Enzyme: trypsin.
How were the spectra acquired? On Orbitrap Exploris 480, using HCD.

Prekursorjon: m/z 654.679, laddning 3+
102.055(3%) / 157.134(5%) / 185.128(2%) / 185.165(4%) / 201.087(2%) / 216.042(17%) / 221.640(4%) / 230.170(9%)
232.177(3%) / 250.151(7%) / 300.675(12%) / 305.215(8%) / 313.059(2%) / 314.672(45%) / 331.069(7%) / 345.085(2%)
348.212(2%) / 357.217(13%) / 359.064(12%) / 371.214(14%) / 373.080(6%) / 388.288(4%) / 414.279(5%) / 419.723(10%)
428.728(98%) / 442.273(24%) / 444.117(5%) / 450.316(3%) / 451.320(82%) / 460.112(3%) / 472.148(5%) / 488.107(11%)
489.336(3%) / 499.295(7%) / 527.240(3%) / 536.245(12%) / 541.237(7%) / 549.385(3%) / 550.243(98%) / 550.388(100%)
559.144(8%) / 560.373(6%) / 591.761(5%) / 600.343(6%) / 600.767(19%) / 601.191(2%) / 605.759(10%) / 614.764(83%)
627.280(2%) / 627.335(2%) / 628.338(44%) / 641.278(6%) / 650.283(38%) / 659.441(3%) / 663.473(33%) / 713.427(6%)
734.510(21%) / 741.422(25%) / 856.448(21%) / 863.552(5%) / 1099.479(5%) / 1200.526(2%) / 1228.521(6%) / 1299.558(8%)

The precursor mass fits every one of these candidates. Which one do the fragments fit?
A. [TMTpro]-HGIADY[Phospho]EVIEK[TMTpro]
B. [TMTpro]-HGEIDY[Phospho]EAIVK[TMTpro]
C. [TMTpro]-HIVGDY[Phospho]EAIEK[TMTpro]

B

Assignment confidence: 0.99
Matched peaks: imm. E 102.06; int. AI-CO 157.13; int. AI 185.13; int. EA 201.09; imm. Y(ph) 216.04; b1++ 221.64; b2++ 250.15; cleaved tag 305.22; b3++ 314.67; int. DY[Phospho]-CO 331.07; int. Y[Phospho]E-CO 345.09; int. DY[Phospho] 359.06; b4++ 371.21; int. Y[Phospho]E 373.08; a1 414.28; b5-H2O++ 419.72; b5++ 428.73; b1 442.27; int. Y[Phospho]EA 444.12; y1 451.32; int. IDY[Phospho] 472.15; int. DY[Phospho]E 488.11; b2 499.30; b6-H2O++ 541.24; b6++ 550.24; y2 550.39; int. DY[Phospho]EA 559.14; a3 600.34; int. EIDY[Phospho] 601.19; b7-H2O++ 605.76; b7++ 614.76; b3 628.34; b8-H2O++ 641.28; b8++ 650.28; y3 663.47; a4 713.43; y4 734.51; b4 741.42; b5 856.45; y5 863.55; b6 1099.48; a7 1200.53; b7 1228.52; b8 1299.56